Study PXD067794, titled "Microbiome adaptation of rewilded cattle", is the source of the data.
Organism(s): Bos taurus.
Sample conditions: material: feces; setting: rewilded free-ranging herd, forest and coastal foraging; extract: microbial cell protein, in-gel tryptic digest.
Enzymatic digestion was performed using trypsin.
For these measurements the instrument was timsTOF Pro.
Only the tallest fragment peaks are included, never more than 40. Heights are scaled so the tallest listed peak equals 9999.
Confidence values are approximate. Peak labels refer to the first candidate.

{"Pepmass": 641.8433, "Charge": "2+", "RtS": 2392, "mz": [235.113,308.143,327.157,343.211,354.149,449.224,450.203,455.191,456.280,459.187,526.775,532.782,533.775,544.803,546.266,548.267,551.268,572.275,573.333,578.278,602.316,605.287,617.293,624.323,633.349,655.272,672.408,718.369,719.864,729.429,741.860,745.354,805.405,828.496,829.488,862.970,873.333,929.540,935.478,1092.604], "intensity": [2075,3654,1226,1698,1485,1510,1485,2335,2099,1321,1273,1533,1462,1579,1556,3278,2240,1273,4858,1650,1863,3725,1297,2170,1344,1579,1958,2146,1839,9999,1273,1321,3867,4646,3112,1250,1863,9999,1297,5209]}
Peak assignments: y6 573.33, y7 +V 672.41, y8 +G 729.43, y9 +V 828.50, y10 +T 929.54, y11 +Y 1092.60, b2 +W[+3.9949]Y 354.15, b3 +T 455.19
Peptide: W[+3.9949]YTVGVAGNAIK, strong